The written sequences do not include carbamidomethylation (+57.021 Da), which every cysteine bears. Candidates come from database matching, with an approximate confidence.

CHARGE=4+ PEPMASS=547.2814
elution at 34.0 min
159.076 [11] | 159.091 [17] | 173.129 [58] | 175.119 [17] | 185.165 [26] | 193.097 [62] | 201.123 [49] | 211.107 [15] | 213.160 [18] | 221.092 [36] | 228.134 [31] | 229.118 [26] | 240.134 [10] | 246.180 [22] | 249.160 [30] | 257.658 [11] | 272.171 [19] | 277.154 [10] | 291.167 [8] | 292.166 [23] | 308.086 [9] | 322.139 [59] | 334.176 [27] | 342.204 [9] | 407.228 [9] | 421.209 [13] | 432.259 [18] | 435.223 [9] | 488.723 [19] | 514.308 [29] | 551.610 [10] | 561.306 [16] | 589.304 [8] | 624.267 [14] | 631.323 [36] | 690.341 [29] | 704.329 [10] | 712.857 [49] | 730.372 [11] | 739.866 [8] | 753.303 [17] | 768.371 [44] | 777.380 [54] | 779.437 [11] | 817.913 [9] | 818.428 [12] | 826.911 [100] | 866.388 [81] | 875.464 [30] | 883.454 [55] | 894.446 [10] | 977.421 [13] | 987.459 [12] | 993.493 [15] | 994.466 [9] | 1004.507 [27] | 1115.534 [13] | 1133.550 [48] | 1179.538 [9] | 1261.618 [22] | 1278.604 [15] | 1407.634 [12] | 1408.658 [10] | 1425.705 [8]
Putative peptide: VTGYIVEYKEEGKEEWVK
Confidence in the match: 99%
Mods: none
Chemical formula: C101H152N22O32
Monoisotopic mass: 2185.0943 Da
Matched intensity: 73%
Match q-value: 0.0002
Measured neutral mass: 2185.096 Da
Fragment matches: 159.076 = internal-TG | 159.091 = imm. W | 173.129 = a2 | 185.165 = internal-IV-CO | 193.097 = internal-GY-CO | 201.123 = b2 | 211.107 = internal-VE-H2O | 213.160 = internal-IV | 221.092 = internal-GY | 229.118 = internal-VE | 240.134 = b3-H2O | 246.180 = y2 | 249.160 = internal-YI-CO | 277.154 = internal-YI | 292.166 = internal-YK | 322.139 = internal-TGY | 334.176 = internal-GYI | 342.204 = internal-IVE | 421.209 = b4 | 432.259 = y3 | 435.223 = internal-TGYI | 551.610 = y13^3+ | 561.306 = y4 | 589.304 = y14^3+ | 631.323 = y10^2+ | 690.341 = y5 | 712.857 = y11^2+ | 739.866 = b13-H2O^2+ | 768.371 = y12-H2O^2+ | 777.380 = y12^2+ | 817.913 = y13-H2O^2+ | 818.428 = y6 | 826.911 = y13^2+ | 875.464 = y7 | 883.454 = y14^2+ | 993.493 = y16^2+ | 1004.507 = y8 | 1115.534 = y9-H2O | 1133.550 = y9

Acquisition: Sample organism: Sus scrofa domesticus. The sample: material: decellularized heart extracellular matrix hydrogel. The proteins had been digested by trypsin. Spectra were recorded on Q Exactive HF using HCD fragmentation.